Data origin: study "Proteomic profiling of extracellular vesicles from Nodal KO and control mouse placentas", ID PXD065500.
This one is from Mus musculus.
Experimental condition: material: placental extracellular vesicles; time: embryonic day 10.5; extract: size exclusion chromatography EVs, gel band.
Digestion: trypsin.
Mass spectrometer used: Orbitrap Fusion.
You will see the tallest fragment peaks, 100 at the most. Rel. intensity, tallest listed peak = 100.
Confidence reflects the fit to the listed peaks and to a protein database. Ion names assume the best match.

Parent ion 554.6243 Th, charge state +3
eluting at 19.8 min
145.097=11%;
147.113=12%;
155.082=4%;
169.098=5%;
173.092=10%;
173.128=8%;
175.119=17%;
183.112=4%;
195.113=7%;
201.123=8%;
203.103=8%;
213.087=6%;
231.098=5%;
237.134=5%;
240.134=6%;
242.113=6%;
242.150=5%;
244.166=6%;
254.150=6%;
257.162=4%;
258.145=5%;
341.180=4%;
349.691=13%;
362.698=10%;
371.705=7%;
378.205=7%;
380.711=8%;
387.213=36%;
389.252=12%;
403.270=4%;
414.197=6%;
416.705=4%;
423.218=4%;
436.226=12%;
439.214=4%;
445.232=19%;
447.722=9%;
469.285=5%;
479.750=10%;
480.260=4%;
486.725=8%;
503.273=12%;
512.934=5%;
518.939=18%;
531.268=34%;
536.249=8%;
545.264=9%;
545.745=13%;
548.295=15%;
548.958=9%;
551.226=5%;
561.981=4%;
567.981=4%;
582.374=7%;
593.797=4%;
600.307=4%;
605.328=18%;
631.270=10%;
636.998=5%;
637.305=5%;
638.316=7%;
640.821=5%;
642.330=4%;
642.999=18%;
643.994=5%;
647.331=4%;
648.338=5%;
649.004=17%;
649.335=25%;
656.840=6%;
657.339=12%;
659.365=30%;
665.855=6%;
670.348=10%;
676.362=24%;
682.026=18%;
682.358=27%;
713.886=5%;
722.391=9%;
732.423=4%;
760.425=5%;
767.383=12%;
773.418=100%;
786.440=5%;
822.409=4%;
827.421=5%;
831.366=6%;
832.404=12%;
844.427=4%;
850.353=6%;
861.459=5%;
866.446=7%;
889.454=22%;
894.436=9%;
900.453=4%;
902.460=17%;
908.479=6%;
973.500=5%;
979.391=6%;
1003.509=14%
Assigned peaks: 175.12 y1 +R; 389.25 y3 +LT; 605.33 y5 +TD; 676.36 y6 +A; 773.42 y7 +P; 387.21 y7 2+; 902.46 y8 +E; 1003.51 y9 +T; 531.27 b5; 659.37 b6 +K; 380.71 b7 2+ +T; 889.45 b8 +E; 445.23 b8 2+; 378.21 y7-H2O 2+; 642.33 b6-NH3; 371.71 b7-H2O 2+; 436.23 b8-H2O 2+; 503.27 a5; 861.46 a8; 548.96 precursor-NH3 3+
Leading candidate: RGGPYKTEPATDLTR
How sure: high, 99%
Other candidates: none
PTMs: none
Chemical formula: C71H116N22O24
Precursor error: -1.3 ppm
Explained intensity: 40%
Backbone bonds with an ion: 8 of 14
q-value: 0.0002
Source protein: Lanosterol synthase (Lss, Q8BLN5)
Residues: 10-24
Protein's organism: Mus musculus
Observed mass: 1660.851 Da
Stretches of unproven order: R1-Y5, T11-D12, L13-T14